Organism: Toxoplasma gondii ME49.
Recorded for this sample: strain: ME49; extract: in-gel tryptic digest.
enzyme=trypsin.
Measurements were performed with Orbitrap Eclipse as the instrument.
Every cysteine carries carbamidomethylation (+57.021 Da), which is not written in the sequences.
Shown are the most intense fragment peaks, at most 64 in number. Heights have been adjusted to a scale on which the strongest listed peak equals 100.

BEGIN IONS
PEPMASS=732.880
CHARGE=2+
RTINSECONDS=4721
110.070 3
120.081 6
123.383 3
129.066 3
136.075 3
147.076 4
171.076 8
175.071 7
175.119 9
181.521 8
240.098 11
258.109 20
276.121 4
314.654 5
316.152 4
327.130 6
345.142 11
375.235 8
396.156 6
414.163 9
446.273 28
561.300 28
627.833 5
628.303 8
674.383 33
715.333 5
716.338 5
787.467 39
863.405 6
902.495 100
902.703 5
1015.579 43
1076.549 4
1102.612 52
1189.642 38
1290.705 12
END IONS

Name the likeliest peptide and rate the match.
SSTSSIDLLDASLR
Est. probability: 99%
Alternatives: n/a

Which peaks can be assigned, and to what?
- 902.50: y8
- 1102.61: y10
- 1015.58: y9
- 787.47: y7
- 1189.64: y11
- 674.38: y6
- 446.27: y4
- 561.30: y5
- 258.11: b3-H2O
- 345.14: b4-H2O
- 175.12: y1
- 375.24: y3
- 175.07: b2
- 316.15: internal SID
- 147.08: a2
- 276.12: b3